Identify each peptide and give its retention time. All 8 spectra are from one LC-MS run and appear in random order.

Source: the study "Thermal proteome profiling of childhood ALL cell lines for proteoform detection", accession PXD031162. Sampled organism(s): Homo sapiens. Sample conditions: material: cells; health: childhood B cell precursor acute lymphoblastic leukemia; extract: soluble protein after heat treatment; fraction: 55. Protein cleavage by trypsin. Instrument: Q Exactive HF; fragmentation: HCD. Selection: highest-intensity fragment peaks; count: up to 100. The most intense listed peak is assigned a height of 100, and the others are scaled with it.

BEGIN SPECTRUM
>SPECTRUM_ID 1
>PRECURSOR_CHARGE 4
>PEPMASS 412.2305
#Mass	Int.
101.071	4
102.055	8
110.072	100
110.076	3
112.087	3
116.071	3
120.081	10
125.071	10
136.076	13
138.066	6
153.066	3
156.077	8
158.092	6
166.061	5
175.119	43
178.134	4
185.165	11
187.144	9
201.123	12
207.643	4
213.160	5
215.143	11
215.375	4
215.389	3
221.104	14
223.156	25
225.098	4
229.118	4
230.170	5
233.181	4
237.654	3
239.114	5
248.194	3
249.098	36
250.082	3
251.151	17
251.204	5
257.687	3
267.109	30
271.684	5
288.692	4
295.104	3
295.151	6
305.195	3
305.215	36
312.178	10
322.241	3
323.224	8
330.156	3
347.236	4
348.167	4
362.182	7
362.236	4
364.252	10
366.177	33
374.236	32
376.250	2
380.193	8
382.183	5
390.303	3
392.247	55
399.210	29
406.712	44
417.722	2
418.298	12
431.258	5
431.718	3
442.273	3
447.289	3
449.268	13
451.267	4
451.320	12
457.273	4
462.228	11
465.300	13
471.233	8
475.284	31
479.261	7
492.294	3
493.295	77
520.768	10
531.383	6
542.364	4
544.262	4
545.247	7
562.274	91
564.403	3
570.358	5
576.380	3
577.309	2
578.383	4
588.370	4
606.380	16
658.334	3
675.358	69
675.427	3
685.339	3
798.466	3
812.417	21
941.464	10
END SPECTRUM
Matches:
- [TMTpro]-STLVEHIYSHR	0.99
Fragment ions: immonium E 102.055; immonium H 110.072; immonium R-NH3 112.087; immonium Y 136.076; y1-NH3 158.092; y1 175.119; int. LV-CO 185.165; int. VE-CO 201.123; int. LV 213.160; int. HI-CO 223.156; int. SH 225.098; int. VE 229.118; int. EH-CO 239.114; int. EH-H2O 249.098; int. HI 251.151; int. EH 267.109; y2-NH3 295.151; tag ion 305.215; y2 312.178; int. VEH-H2O 348.167; int. EHI-H2O 362.182; a1 364.252; int. VEH 366.177; int. EHI 380.193; y3-NH3 382.183; b1 392.247; y3 399.210; y6++ 406.712; y7-H2O++ 462.228; a2 465.300; y7++ 471.233; b2-H2O 475.284; int. LVEH 479.261; b2 493.295; y8++ 520.768; y4-H2O 544.262; y4-NH3 545.247; y4 562.274; y9++ 577.309; a3 578.383; b3-H2O 588.370; b3 606.380; y5-NH3 658.334; y5 675.358; y6 812.417; y7 941.464
RT (min): 33.3

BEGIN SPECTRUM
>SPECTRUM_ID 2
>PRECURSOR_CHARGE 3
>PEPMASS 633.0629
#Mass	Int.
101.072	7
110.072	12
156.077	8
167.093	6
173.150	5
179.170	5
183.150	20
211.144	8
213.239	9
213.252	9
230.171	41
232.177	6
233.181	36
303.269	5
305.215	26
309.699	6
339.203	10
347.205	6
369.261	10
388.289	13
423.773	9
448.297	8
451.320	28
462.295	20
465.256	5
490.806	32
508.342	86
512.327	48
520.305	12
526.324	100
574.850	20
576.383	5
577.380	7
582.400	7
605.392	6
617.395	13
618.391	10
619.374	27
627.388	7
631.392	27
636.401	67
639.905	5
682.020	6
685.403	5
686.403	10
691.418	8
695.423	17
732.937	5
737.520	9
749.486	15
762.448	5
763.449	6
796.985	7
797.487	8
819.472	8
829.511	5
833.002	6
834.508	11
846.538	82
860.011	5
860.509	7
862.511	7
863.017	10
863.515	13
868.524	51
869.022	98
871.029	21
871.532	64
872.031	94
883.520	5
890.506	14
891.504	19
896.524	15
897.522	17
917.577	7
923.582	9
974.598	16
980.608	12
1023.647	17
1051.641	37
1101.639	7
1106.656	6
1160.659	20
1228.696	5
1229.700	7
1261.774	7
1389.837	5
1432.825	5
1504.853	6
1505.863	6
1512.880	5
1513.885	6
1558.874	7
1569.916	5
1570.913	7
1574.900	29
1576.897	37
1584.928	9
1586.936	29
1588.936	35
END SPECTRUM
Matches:
- [TMTpro]-K[TMTpro]GEGAPIQGK[TMTpro]	0.99
Fragment ions: immonium Q 101.072; tag ion 305.215; int. PIQ 339.203; b1++ 369.261; y5++ 423.773; y1 451.320; b3++ 462.295; b4++ 490.806; y2 508.342; b5++ 526.324; b6++ 574.850; y3-H2O 618.391; y3-NH3 619.374; p-NH3+++ 627.388; b7++ 631.392; y3 636.401; b8++ 695.423; b1 737.520; y4 749.486; y5-NH3 829.511; y5 846.538; y6 917.577; b3 923.582; y7 974.598; b4 980.608; a5 1023.647; b5 1051.641; y9 1160.659; b7 1261.774; b8 1389.837
RT (min): 30.0

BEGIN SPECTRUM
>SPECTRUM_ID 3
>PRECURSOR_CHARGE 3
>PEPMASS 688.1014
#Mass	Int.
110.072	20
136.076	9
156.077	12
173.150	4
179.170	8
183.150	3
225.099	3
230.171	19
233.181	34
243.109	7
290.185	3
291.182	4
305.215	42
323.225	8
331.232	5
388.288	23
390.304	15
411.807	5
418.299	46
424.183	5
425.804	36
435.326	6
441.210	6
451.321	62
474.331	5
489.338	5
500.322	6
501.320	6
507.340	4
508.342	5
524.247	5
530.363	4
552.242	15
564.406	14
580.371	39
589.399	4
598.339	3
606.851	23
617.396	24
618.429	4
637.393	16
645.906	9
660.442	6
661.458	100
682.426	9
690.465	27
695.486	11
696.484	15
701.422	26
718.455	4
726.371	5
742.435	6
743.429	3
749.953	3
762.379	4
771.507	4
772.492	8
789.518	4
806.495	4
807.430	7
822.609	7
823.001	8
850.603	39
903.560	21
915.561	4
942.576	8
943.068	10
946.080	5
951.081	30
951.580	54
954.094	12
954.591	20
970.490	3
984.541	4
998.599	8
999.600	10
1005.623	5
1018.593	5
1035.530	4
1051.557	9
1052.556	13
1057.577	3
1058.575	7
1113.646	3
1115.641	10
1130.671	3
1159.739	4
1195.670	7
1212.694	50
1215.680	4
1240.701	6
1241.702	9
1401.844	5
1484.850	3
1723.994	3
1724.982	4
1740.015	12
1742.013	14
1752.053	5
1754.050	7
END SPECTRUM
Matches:
- [TMTpro]-LK[TMTpro]PPDNQPLK[TMTpro]	0.99
Fragment ions: int. NQ 243.109; tag ion 305.215; y3++ 331.232; a1 390.304; b1 418.299; int. PPDN 424.183; b2++ 425.804; y1 451.321; b3++ 474.331; int. K[TMTpro]P 530.363; int. PPDNQ 552.242; y2 564.406; b5++ 580.371; y8-NH3++ 598.339; y8++ 606.851; b6++ 637.393; y3 661.458; p-NH3+++ 682.426; b7++ 701.422; b8++ 749.953; y4-H2O 771.507; y4-NH3 772.492; y4 789.518; b9++ 806.495; a2 822.609; y9++ 823.001; b2 850.603; y5 903.560; y6 1018.593; y7 1115.641; b5 1159.739; y8-NH3 1195.670; y8 1212.694; b7 1401.844
RT (min): 40.6

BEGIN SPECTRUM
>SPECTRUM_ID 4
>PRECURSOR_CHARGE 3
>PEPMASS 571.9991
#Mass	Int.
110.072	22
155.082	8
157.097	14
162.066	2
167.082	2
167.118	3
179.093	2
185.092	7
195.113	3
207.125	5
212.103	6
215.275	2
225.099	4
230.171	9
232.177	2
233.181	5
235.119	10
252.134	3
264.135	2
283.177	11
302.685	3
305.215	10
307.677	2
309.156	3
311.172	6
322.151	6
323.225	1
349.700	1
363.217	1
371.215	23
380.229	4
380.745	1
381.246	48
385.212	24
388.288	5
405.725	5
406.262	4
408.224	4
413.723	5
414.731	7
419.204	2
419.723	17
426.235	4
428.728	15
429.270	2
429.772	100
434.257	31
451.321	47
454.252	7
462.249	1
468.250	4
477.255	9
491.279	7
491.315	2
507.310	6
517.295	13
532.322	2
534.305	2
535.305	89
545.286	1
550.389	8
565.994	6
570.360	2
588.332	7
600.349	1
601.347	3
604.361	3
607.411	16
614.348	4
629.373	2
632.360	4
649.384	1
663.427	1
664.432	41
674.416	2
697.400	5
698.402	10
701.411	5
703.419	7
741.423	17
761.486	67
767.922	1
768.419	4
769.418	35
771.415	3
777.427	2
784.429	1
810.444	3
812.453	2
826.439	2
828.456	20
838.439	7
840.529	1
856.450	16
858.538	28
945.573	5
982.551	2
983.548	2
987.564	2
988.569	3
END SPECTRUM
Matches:
- [TMTpro]-ETPHSPPGGVK[TMTpro]	0.99
Fragment ions: immonium H 110.072; int. PG 155.082; int. GV 157.097; int. SP-H2O 167.082; int. PP-CO 167.118; int. SP 185.092; int. PP 195.113; int. PH-CO 207.125; int. PGG 212.103; int. HS 225.099; int. PH 235.119; int. PPG 252.134; tag ion 305.215; int. PPGG 309.156; int. PGGV 311.172; int. PHS 322.151; y5++ 381.246; b4++ 385.212; a1 406.262; int. PPGGV 408.224; int. PHSP 419.204; b5-H2O++ 419.723; b5++ 428.728; y6++ 429.772; b1 434.257; y1 451.321; b6-H2O++ 468.250; b6++ 477.255; a2 507.310; b2-H2O 517.295; b2 535.305; b8-H2O++ 545.286; y2 550.389; p-H2O+++ 565.994; a3 604.361; y3 607.411; b3-H2O 614.348; b3 632.360; y4 664.432; a4 741.423; y5 761.486; b4 769.418; a5 828.456; b5-H2O 838.439; b5 856.450; y6 858.538; y7 945.573
RT (min): 25.1

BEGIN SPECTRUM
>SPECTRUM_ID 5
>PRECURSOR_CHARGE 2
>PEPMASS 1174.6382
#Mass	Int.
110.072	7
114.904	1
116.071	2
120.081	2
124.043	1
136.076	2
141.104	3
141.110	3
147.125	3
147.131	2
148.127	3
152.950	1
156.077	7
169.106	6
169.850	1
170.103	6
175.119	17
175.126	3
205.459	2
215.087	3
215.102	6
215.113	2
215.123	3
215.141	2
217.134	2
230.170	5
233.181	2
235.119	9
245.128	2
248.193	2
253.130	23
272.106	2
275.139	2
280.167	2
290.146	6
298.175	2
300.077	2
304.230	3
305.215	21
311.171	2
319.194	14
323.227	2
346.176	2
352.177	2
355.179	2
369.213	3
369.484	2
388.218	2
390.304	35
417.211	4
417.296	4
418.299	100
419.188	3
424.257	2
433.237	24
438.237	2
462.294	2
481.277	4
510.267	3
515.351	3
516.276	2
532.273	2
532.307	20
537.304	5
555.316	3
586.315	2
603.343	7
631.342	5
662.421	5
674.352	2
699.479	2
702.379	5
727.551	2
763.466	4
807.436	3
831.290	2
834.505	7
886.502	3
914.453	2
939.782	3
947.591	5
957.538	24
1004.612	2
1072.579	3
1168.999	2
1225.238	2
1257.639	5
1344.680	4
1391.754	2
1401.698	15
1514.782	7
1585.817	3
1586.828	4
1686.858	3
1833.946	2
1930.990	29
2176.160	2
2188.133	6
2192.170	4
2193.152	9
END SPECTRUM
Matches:
- [TMTpro]-LPFTALGSGQDAALAVLEDR	0.90
Fragment ions: immonium F 120.081; y1 175.119; int. PF-CO 217.134; int. PF 245.128; y2 290.146; tag ion 305.215; int. PFT 346.176; a1 390.304; int. PFTA 417.211; b1 418.299; y3 419.188; b2 515.351; y4 532.273; y5 631.342; b3 662.421; y6 702.379; b4 763.466; b5 834.505; y8 886.502; b6 947.591; y9 957.538; b7 1004.612; y12 1257.639; y13 1344.680; b11 1391.754; y14 1401.698; y15 1514.782; y16 1585.817; y16 13C 1586.828; y17 1686.858; y18 1833.946; y19 1930.990
RT (min): 73.7

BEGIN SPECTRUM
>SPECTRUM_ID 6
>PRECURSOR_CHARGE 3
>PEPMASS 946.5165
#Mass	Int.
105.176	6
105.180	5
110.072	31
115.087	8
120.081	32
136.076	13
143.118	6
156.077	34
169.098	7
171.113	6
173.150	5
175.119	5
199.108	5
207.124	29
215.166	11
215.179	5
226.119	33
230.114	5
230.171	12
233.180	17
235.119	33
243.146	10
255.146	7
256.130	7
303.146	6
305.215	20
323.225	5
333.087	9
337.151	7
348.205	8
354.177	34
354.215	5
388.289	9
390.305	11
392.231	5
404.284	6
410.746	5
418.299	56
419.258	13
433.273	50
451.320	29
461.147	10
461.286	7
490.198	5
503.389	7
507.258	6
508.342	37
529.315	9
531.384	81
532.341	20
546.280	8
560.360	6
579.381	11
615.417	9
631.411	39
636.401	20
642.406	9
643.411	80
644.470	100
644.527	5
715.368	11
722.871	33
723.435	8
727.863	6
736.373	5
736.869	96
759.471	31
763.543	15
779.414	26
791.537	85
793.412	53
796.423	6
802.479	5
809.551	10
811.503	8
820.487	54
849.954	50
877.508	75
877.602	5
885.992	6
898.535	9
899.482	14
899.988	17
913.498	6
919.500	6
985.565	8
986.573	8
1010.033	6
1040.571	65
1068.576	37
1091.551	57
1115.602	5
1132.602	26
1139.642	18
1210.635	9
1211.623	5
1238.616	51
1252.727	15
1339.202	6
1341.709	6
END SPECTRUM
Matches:
- [TMTpro]-NLVQC[Carbamidomethyl]GDFPHLLVYGPSGAGK[TMTpro]	0.99
Fragment ions: immonium H 110.072; immonium F 120.081; immonium Y 136.076; int. PH-CO 207.124; int. PH 235.119; tag ion 305.215; int. C[Carbamidomethyl]GD 333.087; int. PHL 348.205; y6++ 410.746; b1 419.258; y1 451.320; int. QC[Carbamidomethyl]GD 461.147; int. PHLL 461.286; y2 508.342; b2 532.341; int. PHLLV 560.360; y3 579.381; b3 631.411; y4 636.401; y5 723.435; b10-H2O++ 727.863; b10++ 736.869; b4 759.471; b11++ 793.412; y6-H2O 802.479; y6 820.487; b12++ 849.954; y7 877.508; b13++ 899.482; b13++ 13C 899.988; b5 919.500; y8 1040.571; b7 1091.551; y9 1139.642; b8 1238.616; y10 1252.727
RT (min): 60.8

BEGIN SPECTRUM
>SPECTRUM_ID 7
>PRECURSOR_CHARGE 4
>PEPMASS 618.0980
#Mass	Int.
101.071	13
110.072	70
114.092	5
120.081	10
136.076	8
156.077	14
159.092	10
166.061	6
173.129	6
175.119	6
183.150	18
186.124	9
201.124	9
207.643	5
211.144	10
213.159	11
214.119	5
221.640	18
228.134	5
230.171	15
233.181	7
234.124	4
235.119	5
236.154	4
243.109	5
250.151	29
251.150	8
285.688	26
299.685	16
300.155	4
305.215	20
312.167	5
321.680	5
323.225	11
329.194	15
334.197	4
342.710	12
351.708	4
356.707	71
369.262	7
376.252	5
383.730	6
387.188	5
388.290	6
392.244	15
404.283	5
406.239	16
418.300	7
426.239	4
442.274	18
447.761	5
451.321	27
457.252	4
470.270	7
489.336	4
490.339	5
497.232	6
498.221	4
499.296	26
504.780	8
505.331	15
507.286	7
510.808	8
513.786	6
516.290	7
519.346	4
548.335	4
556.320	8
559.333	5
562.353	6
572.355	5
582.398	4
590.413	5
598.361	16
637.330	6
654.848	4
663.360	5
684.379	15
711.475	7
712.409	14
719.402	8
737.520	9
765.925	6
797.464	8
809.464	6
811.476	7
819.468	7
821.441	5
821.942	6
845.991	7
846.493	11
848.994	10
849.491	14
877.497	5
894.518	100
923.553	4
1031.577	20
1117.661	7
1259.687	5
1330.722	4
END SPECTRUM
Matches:
- [TMTpro]-HGVNVQSIADIHPIQVQPGR	0.99
Fragment ions: immonium Q 101.071; immonium H 110.072; int. SI-CO 173.129; y1 175.119; int. PI-CO 183.150; int. VN-CO 186.124; int. SI 201.124; int. PI 211.144; int. VN 214.119; b1++ 221.640; int. VQ 228.134; int. HP 235.119; b2++ 250.151; int. IH 251.150; b3++ 299.685; int. IAD 300.155; tag ion 305.215; y3-NH3 312.167; y3 329.194; b4++ 356.707; int. SIAD 387.188; b5++ 406.239; b1 442.274; y8++ 447.761; y4 457.252; b6++ 470.270; b2 499.296; b7-H2O++ 504.780; b7++ 513.786; y9++ 516.290; y5 556.320; b3 598.361; b10-NH3++ 654.848; b10++ 663.360; y6 684.379; b4 712.409; y14++ 765.925; y7 797.464; b5 811.476; y15-NH3++ 821.441; y15-NH3++ 13C 821.942; y8-NH3 877.497; y8 894.518; y9 1031.577; y11 1259.687; y12 1330.722
RT (min): 45.3

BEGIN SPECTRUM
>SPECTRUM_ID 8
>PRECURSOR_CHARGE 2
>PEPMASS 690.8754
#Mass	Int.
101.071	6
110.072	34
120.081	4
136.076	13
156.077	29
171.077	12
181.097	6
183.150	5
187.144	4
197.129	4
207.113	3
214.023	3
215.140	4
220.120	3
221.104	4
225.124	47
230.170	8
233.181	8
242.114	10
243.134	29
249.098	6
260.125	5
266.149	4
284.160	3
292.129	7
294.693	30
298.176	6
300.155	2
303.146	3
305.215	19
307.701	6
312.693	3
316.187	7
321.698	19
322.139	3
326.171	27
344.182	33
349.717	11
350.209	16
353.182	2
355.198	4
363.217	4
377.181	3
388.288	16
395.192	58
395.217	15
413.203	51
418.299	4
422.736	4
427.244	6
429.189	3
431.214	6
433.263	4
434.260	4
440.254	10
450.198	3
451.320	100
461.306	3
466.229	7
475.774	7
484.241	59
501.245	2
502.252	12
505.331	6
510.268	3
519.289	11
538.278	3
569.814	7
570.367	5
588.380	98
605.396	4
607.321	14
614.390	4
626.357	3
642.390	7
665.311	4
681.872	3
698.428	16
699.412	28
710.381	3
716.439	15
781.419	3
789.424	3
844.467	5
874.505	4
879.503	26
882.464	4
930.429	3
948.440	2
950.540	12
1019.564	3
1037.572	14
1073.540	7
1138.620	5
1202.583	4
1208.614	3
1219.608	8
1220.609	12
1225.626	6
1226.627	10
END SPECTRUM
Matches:
- [Acetyl]-SLTSAYQHK[TMTpro]	0.99
Fragment ions: immonium Q 101.071; immonium H 110.072; immonium Y 136.076; a2 215.140; b2-H2O 225.124; int. TSA-H2O 242.114; b2 243.134; int. TSA 260.125; int. YQ 292.129; tag ion 305.215; a3 316.187; int. SAY 322.139; b3-H2O 326.171; b3 344.182; b4-H2O 413.203; int. YQH 429.189; b4 431.214; y4++ 440.254; int. SAYQ 450.198; y1 451.320; y5++ 475.774; b5-H2O 484.241; b5 502.252; y6++ 519.289; y7++ 569.814; y2-H2O 570.367; y2 588.380; y8++ 626.357; b6 665.311; p-H2O++ 681.872; y3-H2O 698.428; y3-NH3 699.412; y3 716.439; y4 879.503; b8 930.429; y5 950.540; y6-H2O 1019.564; y6 1037.572; y7 1138.620
RT (min): 35.7